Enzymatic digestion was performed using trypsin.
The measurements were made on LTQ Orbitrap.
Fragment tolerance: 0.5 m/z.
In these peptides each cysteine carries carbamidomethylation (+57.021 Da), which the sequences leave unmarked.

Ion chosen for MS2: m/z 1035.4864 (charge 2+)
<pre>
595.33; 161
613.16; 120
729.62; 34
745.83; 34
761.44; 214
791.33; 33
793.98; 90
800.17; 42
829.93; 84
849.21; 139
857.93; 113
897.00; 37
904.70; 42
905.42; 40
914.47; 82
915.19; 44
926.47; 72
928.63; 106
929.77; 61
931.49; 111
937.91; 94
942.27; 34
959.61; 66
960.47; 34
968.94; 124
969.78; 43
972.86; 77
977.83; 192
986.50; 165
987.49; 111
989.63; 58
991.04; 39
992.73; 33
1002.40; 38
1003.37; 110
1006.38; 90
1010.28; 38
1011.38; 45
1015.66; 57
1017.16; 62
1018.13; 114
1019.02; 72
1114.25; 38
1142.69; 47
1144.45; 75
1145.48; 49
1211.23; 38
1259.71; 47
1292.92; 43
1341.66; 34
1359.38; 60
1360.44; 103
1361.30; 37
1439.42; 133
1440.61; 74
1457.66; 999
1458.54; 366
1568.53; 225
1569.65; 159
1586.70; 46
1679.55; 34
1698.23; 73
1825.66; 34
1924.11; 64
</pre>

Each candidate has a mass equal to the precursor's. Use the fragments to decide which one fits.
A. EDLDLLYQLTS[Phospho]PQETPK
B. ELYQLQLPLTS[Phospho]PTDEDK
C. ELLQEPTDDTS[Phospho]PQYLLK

C - ELLQEPTDDTS[Phospho]PQYLLK. Matching b and y ions: 2 for A, 3 for B and 15 for C.

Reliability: confident, 98%
Ions assigned: 1457.66 -> y12; 1458.54 -> y12+i; 761.44 -> y6; 986.50 -> precursor-H3PO4²⁺; 595.33 -> b5-H2O; 613.16 -> b5; 857.93 -> y14²⁺; 931.49 -> y8-H3PO4; 928.63 -> y7; 1360.44 -> y11; 793.98 -> y13²⁺; 914.47 -> y15²⁺; 1144.45 -> y9; 926.47 -> b8; 929.77 -> y7+i; 1145.48 -> y9+i; 1142.69 -> b10; 1259.71 -> y10; 1586.70 -> y13; 1011.38 -> y8-H2O; 1361.30 -> y11+i; 1679.55 -> b14-H2O